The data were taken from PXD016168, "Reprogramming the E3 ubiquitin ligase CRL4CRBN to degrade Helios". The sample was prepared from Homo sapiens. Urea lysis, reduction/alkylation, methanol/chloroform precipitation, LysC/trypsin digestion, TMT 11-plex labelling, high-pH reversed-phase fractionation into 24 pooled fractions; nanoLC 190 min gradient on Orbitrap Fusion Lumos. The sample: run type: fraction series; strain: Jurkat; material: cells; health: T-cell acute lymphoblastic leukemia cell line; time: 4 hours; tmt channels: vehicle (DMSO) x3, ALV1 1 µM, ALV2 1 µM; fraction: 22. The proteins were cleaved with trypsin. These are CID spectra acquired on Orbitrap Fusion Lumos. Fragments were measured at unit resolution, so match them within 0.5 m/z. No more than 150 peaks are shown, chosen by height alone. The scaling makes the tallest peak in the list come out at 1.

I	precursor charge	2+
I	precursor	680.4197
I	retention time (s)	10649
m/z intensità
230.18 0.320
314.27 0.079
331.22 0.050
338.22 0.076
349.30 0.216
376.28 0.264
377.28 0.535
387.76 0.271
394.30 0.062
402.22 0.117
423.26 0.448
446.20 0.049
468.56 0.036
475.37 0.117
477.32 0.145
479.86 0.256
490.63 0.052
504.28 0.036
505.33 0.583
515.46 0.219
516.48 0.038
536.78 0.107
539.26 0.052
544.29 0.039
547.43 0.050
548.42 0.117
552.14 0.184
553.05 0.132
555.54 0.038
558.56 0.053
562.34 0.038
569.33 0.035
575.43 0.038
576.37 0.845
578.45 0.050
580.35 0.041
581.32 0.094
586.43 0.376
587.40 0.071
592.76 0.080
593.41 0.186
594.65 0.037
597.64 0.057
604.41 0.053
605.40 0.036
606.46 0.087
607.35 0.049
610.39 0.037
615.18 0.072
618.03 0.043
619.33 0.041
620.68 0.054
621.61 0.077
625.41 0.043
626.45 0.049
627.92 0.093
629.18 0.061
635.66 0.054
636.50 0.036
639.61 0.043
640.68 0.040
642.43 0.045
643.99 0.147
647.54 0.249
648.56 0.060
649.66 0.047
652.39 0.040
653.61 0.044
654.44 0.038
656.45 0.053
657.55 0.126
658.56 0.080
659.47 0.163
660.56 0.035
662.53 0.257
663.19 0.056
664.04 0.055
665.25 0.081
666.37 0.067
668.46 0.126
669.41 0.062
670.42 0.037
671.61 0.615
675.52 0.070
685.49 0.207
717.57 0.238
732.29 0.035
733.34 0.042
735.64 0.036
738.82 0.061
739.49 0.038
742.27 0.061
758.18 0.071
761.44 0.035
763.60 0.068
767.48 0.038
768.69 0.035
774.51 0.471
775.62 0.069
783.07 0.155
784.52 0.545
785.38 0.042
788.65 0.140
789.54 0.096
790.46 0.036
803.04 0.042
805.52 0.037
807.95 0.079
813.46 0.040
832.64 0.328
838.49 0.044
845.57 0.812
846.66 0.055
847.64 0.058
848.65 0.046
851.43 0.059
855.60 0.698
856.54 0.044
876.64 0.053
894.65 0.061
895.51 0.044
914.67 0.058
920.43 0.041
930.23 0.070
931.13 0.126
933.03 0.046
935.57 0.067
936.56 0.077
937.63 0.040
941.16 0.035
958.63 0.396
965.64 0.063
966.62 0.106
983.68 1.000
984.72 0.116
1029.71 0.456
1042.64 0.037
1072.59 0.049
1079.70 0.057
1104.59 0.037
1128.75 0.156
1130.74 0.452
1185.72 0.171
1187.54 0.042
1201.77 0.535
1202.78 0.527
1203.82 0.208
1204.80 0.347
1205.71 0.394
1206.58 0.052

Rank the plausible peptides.
[+229.1629]-FQAVVALAVGR
ID confidence: very strong, 99%
Runners-up: n/a

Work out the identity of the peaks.
314.27: y3-NH3
331.22: y3
349.30: a1
377.28: b1
402.22: y4
477.32: a2
505.33: b2
515.46: y5
516.48: y5 iso1
548.42: a3
576.37: b3
586.43: y6
587.40: y6 iso1
647.54: a4
657.55: b4-H2O
668.46: y7-NH3
669.41: y7-NH3 iso1
671.61: prec-H2O++
675.52: b4
685.49: y7
767.48: y8-NH3
774.51: b5
775.62: b5 iso1
784.52: y8
785.38: y8 iso1
845.57: b6
846.66: b6 iso1
855.60: y9
856.54: y9 iso1
958.63: b7
966.62: y10-NH3
983.68: y10
984.72: y10 iso1
1029.71: b8
1128.75: b9
1185.72: b10

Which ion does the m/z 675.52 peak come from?
Ion b4 is the peak at m/z 675.52: the first 4 residues (FQAV), charge 1+.